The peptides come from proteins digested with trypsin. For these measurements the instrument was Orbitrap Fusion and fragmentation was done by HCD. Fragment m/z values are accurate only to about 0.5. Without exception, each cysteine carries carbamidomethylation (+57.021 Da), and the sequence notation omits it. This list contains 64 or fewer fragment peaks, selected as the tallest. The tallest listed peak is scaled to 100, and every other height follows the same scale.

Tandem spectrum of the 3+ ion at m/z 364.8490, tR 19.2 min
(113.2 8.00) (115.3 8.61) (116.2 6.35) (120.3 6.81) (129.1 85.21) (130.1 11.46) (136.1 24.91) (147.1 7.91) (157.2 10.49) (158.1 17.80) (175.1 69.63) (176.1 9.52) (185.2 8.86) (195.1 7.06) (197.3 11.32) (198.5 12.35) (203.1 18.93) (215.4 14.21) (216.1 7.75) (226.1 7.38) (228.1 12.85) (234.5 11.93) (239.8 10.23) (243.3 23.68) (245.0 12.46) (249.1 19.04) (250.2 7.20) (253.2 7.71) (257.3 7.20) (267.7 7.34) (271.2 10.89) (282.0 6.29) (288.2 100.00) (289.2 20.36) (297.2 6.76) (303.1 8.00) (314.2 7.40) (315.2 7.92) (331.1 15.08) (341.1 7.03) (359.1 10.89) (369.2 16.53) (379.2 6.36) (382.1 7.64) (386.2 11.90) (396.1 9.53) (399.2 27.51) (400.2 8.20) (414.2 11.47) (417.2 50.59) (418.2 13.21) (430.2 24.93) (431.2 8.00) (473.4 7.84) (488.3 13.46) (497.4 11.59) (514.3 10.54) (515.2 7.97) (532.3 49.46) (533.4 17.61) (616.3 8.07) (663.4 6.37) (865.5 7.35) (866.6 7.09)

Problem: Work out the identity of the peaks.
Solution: 158.1 = y1-NH3 or b3^2, 175.1 = y1, 228.1 = b2, 271.2 = y2-NH3, 288.2 = y2, 297.2 = b3-H2O, 315.2 = b3, 359.1 = parent-H2O^3, 399.2 = y3-H2O, 417.2 = y3, 418.2 = y3 isotope, 430.2 = b4, 431.2 = b4 isotope, 488.3 = y8-H2O^2, 497.4 = y8^2, 514.3 = y4-H2O, 532.3 = y4, 533.4 = y4 isotope, 663.4 = y5, 865.5 = y7

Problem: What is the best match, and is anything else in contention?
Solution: VKSDMDELR
Confidence in the match: almost certain

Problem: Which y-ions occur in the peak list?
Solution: y1, y2, y3, y4, y5, y7 and y8.

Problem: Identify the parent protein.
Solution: Acyl CoA:acetate/3-ketoacid CoA transferase (KEC54_11815, A0A1P8QV87), residues 547 to 555; number of other genes with the same peptide: 1.

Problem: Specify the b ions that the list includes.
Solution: b2, b3 and b4.